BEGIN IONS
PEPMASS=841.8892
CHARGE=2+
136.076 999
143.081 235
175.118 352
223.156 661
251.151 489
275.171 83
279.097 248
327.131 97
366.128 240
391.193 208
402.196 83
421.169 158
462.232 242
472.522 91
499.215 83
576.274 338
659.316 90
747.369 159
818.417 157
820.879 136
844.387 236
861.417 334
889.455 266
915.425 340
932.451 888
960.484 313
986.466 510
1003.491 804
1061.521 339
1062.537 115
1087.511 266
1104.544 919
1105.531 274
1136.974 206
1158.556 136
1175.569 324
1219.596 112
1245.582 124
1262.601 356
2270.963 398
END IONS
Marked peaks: 175.118: y_1 +R, 391.193: y_3 +SE, 462.232: y_4 +A, 576.274: y_5 +N, 747.369: y_6 +K(carb), 861.417: y_7 +N, 932.451: y_8 +A, 1003.491: y_9 +A, 1104.544: y_10 +T, 1175.569: y_11 +A, 1262.601: y_12 +S, 143.081: b_2 +AA, 421.169: b_4 +YD, 844.387: y_7-NH3, 915.425: y_8-NH3, 986.466: y_9-NH3, 1087.511: y_10-NH3, 1158.556: y_11-NH3, 1245.582: y_12-NH3, 279.097: int YD, 366.128: int YDS, 136.076: imm(Y)
Rank 1: AAYDSATAANK(carb)NASER (90%)
Modifications: carbamylation on K11
Molecular formula: C67H107N23O28
Calculated mass: 1681.7656 Da
Precursor mass error: -1.0 ppm
Intensity explained: 68%
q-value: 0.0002
Species: Enterobacter cloacae
Precursor neutral mass: 1681.764 Da
Order taken from the database: Y3-D4, S14-E15

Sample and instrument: Species sampled: Enterobacter cloacae. Experimental condition: strain: ATCC 23355; material: cell lysate; extract: streptavidin enrichment of click-labelled proteins. Proteins were cut into peptides with trypsin. Mass spectrometer used: Q Exactive Plus. These are deconvoluted peaks, so an ion of higher charge, the precursor included, can appear at its 1+ m/z.